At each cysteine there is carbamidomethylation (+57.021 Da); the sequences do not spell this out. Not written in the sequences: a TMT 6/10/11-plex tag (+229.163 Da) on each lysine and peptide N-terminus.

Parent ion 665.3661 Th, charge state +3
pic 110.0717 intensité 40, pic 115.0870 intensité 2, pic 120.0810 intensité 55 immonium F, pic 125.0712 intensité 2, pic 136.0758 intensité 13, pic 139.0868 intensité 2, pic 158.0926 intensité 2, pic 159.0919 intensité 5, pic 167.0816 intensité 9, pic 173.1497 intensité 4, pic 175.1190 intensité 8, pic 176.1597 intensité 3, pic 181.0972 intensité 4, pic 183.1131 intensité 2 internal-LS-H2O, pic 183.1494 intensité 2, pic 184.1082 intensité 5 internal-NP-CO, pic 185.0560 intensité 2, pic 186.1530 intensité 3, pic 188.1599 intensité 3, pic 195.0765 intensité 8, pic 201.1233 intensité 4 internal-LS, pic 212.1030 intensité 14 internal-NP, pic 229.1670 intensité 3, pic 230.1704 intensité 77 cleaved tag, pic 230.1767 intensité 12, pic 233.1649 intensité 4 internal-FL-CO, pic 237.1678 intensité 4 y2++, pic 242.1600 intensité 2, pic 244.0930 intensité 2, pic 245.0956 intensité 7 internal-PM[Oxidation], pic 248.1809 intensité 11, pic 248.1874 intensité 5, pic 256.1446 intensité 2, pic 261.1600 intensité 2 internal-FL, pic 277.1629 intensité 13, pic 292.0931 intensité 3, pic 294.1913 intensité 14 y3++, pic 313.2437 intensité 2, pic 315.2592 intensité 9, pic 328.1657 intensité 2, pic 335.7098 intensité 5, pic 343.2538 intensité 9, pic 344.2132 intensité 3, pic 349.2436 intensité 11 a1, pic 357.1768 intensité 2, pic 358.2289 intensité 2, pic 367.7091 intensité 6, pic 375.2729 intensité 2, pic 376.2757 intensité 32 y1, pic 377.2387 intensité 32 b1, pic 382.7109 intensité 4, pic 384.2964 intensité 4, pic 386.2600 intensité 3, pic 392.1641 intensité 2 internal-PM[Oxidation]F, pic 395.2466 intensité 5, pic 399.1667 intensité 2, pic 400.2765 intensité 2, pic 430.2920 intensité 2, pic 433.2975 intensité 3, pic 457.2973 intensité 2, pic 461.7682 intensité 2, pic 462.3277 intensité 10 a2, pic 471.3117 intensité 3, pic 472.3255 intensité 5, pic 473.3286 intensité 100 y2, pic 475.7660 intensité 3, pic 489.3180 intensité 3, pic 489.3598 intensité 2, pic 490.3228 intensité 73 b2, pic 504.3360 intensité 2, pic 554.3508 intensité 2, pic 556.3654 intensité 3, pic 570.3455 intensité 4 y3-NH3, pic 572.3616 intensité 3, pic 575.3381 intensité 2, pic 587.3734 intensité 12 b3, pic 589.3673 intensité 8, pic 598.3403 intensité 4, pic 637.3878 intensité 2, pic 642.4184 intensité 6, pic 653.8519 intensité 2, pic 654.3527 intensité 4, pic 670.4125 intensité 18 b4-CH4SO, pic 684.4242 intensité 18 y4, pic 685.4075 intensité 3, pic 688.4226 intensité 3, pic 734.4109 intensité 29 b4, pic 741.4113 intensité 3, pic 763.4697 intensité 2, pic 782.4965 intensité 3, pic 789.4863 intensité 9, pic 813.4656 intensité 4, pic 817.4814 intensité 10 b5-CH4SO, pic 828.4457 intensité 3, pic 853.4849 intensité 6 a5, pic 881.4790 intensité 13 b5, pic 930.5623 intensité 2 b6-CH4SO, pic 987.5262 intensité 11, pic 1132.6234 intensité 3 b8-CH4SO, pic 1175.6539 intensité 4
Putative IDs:
* FLPM[Oxidation]FLSDNPNPK [near certain]
Molecular formula: C87[13C]8H146N18[15N]2O24S
Monoisotopic mass: 1993.0749 Da
Precursor error: +0.8 ppm
Intensity explained: 63%
Bonds covered: 9 of 12
Source protein: NPC intracellular cholesterol transporter 1 (NPC1, O15118)
Protein's organism: Homo sapiens
Observed mass: 1993.076 Da
Residues whose order the peaks leave open: L6-N9
Probably mixed in: NLVEQHIQDIVVHYTFNK (4+), giving b2 457.2973, b3 556.3654, y3 637.3878, b4 685.4075, b5 813.4656

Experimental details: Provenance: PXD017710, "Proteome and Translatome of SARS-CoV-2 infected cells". Sampled organism(s): Homo sapiens. Sample details: run type: fraction series; material: cells; fraction: 8. The proteins had been digested by trypsin. Mass spectrometer Q Exactive HF, fragmentation HCD.